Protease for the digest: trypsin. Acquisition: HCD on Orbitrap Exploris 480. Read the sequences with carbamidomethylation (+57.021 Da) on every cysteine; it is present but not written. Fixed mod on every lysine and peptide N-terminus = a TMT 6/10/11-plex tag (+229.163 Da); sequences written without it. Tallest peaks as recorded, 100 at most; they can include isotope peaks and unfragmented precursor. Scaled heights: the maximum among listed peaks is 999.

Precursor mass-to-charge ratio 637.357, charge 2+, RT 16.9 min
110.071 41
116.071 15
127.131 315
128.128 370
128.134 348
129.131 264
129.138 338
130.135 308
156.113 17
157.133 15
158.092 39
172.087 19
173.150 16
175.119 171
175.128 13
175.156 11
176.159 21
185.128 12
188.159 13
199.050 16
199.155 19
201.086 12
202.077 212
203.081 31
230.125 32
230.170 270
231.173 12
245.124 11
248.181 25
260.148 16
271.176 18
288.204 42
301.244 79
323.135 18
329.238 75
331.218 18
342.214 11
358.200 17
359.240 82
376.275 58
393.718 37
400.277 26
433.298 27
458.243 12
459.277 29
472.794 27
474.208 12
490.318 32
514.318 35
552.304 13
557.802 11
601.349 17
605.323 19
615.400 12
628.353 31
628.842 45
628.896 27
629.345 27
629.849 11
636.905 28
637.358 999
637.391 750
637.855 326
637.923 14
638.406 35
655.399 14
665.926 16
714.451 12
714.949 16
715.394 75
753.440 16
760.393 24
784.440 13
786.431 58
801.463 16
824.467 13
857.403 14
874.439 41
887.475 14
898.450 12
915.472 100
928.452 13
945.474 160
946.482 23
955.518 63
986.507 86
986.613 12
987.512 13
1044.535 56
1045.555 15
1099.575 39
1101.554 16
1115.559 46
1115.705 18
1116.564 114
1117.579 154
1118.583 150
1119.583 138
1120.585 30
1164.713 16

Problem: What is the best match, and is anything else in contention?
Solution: VANSNAEALR
Assignment confidence: 0.99

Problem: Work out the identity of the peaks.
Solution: 637.36: precursor++, 128.13: reporter ion, 128.13: reporter ion, 129.14: reporter ion, 637.86: precursor++ iso1, 127.13: reporter ion, 130.14: reporter ion, 230.17: intact tag, 129.13: reporter ion, 175.12: y(1)+, 945.47: y(9)+, 915.47: b(7)+, 986.51: b(8)+, 359.24: y(3)+, 301.24: a(1)+, 329.24: b(1)+, 715.39: b(5)+, 786.43: b(6)+, 628.84: precursor-NH3++, 288.20: y(2)+, 874.44: y(8)+, 158.09: y(1)-NH3+, 514.32: b(3)+, 628.35: precursor-H2O++, 629.35: precursor-NH3++ iso1, 400.28: b(2)+, 760.39: y(7)+, 946.48: y(9)+ iso1, 271.18: y(2)-NH3+, 601.35: b(4)+, 157.13: internal-AL-CO, 857.40: y(8)-NH3+, 887.48: a(7)+, 987.51: b(8)+ iso1, 928.45: y(9)-NH3+, 898.45: b(7)-NH3+, 201.09: internal-AE, 185.13: internal-AL, 231.17: intact tag iso1, 342.21: y(3)-NH3+, 629.85: precursor-NH3++ iso2

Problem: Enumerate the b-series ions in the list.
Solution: b1, b2, b3, b4, b5, b6, b7 and b8.

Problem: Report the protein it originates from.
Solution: Aspartate carbamoyltransferase (pyrB, A0AAD0YT14, Chryseobacterium indologenes), residues 157 to 166 (other genes whose proteins hold it: 1).

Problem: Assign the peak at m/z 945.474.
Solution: Assignment for m/z 945.474: y(9)+, i.e. the last 9 residues (ANSNAEALR), charge 1+.

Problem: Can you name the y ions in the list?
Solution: y1, y2, y3, y7, y8 and y9.